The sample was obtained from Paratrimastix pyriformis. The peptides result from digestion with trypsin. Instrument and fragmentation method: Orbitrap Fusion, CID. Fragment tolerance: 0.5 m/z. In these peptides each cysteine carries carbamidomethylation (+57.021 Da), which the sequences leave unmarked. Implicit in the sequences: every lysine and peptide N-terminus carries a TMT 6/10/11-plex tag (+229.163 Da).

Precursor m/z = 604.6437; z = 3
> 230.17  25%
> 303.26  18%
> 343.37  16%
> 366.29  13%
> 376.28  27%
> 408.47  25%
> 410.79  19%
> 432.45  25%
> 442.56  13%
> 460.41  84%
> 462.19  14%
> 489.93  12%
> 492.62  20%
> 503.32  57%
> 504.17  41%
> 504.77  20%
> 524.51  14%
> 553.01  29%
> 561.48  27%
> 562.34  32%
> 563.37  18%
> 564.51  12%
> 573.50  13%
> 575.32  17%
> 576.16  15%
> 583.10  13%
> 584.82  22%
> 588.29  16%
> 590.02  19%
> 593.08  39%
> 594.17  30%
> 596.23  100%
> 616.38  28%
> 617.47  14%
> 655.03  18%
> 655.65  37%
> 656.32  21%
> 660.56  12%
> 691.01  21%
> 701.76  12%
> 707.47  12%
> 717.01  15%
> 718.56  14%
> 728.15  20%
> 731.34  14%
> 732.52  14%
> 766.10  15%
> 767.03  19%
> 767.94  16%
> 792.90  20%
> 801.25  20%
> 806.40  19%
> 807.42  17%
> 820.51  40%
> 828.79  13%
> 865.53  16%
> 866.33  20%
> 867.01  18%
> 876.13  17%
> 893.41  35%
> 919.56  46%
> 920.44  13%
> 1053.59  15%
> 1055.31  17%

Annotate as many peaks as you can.
303.26,y2
503.32,y4
616.38,y5
806.40,y6
893.41,y7
707.47,b4
820.51,b5
919.56,b6
460.41,b6^2+
655.65,b9^2+
691.01,b10^2+
590.02,b8-H2O^2+
617.47,y5 isotope
920.44,b6 isotope

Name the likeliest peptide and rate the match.
STECLVSW(kyn)LAEQR (0.90)

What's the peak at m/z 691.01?
The ion observed at m/z 691.01 is b10^2+. It represents the first 10 residues (STECLVSWLA), charge 2+.

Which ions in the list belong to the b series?
b4, b5, b6, b9 and b10.

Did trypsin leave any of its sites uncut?
No site was missed.

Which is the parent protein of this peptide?
E3 ubiquitin-protein ligase HERC2 (PAPYR_6903, A0ABQ8UH86), residues 989 to 1001.